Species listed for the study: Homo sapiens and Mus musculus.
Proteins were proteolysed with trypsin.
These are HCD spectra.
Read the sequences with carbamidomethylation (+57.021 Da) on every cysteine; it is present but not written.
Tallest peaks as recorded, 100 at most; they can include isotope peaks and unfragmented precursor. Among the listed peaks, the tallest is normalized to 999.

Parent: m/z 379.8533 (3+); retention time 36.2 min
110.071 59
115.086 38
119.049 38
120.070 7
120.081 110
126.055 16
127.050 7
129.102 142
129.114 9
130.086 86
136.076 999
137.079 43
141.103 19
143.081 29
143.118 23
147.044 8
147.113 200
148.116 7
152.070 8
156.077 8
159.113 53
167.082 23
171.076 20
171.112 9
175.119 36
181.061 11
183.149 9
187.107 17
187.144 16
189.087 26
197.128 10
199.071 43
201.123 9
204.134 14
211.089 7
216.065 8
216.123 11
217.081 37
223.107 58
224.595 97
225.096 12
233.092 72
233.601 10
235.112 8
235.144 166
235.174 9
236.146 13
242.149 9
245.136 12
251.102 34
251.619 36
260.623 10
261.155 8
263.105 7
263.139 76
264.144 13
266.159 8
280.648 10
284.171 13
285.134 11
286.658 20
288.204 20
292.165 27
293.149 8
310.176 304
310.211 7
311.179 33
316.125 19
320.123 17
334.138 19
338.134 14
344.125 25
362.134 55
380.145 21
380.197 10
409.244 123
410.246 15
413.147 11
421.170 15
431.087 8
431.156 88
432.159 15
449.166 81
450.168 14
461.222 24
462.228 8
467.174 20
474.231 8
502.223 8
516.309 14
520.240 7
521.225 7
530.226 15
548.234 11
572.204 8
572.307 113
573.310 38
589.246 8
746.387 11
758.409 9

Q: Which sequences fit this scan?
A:
#1 ESYSVYVYK | 99%

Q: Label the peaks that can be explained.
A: 129.102 (y1-H2O) | 130.086 (y1-NH3) | 136.076 (immonium Y) | 137.079 (immonium Y M+1) | 147.113 (y1) | 148.116 (y1 M+1) | 159.113 (internal SV-CO) | 187.107 (internal SV) | 189.087 (a2) | 199.071 (b2-H2O) | 217.081 (b2) | 223.107 (internal SY-CO) | 233.092 (internal SY-H2O) | 235.144 (internal VY-CO) | 236.146 (internal VY-CO M+1) | 251.102 (internal SY) | 263.139 (internal VY) | 264.144 (internal VY M+1) | 286.658 (y4++) | 292.165 (y2-H2O) | 293.149 (y2-NH3) | 310.176 (y2) | 311.179 (y2 M+1) | 320.123 (internal SYS-H2O) | 338.134 (internal SYS) | 362.134 (b3-H2O) | 409.244 (y3) | 410.246 (y3 M+1) | 449.166 (b4-H2O) | 450.168 (b4-H2O M+1) | 467.174 (b4) | 548.234 (b5-H2O) | 572.307 (y4) | 573.310 (y4 M+1) | 758.409 (y6)

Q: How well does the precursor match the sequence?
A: Taking 379.8536 as the calculated m/z, the error equals -0.8 ppm.